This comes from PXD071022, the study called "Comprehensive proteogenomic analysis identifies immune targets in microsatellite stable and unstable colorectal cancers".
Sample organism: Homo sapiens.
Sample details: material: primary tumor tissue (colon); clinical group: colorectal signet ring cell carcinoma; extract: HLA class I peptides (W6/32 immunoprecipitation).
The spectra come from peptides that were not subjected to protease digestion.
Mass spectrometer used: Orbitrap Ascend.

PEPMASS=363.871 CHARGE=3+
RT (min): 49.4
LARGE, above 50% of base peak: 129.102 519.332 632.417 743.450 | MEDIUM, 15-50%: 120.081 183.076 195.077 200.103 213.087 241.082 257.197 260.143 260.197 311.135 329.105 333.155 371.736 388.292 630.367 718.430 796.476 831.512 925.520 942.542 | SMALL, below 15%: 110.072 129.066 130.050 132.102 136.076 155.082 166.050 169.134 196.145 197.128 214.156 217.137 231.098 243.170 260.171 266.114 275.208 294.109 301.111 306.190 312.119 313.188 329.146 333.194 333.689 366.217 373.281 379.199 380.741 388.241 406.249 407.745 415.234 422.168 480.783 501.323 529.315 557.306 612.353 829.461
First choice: EEAQIMKKL - 99%
Molecular formula: C47H84N12O15S
Calculated mass: 1088.5900 Da
Bond coverage: 8 of 8
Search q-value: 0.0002
Source protein: Tyrosine-protein kinase Fyn (FYN, P06241)
Location: 313-321
Order not shown by the fragments: none
Peak identities:
y1 +L 132.102
y2 +K 260.197
y3 +K 388.292
y4 +M 519.332
y4(2+) 260.171
y5 +I 632.417
y6(2+) +Q 380.741
y7 +A 831.512
y8(2+) +E 480.783
y2-NH3 243.170
y4-H2O 501.323
y6-NH3 743.450
y7-NH3(2+) 407.745
y8-H2O 942.542
b2-H2O 241.082
b3-H2O 312.119
a2 231.098
internal EAQ-H2O 311.135
internal AQI 313.188
internal EAQ 329.146
internal MKK 388.241